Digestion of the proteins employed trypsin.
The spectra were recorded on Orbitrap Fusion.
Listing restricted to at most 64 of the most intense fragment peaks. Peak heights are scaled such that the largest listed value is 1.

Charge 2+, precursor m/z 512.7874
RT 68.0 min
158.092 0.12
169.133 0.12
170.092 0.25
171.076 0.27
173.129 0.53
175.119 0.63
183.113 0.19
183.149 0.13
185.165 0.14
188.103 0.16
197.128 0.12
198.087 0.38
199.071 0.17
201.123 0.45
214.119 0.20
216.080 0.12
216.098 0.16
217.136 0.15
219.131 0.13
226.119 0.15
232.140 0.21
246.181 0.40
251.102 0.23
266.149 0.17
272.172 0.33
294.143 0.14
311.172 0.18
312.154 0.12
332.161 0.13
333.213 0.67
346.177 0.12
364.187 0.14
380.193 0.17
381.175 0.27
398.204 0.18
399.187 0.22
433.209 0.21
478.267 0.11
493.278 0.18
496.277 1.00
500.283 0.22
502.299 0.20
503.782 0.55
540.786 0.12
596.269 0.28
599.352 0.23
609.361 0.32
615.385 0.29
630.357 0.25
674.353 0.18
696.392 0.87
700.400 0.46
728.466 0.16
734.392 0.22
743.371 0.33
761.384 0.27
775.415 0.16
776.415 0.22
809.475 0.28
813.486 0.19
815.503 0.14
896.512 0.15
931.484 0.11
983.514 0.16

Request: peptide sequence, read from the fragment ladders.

Precursor (2+) at m/z 512.7874: neutral mass 1023.560 Da.

y series, C-terminal residue first, counted from water plus a proton (19.018):
y2 246.181: +227.163 = a mass that would fit K + V
y3 333.213: +87.032 = S
y4 496.277: +163.064 = Y
y5 609.361: +113.084 = L/I
y6 696.392: +87.031 = S
y7 809.475: +113.083 = L/I
y8 896.512: +87.037 = S
From the last y ion to the intact peptide (MH+): 128.06 = Q

That gives QSLSLYS[227.163 Da]; these steps do not settle the rest. Any L could be I.

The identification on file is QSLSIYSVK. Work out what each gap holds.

227.163 Da is VK, whose residues add up to 227.163.
Whole peptide: calculated 1023.560 Da, measured 1023.560.

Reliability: almost certain
Explained peaks: 246.181 y2 | 333.213 y3 | 496.277 y4 | 609.361 y5 | 696.392 y6 | 809.475 y7 | 896.512 y8 | 216.098 b2 | 478.267 y4-H2O | 198.087 b2-H2O | 199.071 b2-NH3 | 311.172 b3-H2O | 312.154 b3-NH3 | 398.204 b4-H2O | 399.187 b4-NH3 | 674.353 b6-H2O | 761.384 b7-H2O | 188.103 a2 | 503.782 p-H2O²⁺ | 346.177 internal SIY-H2O | 364.187 internal SIY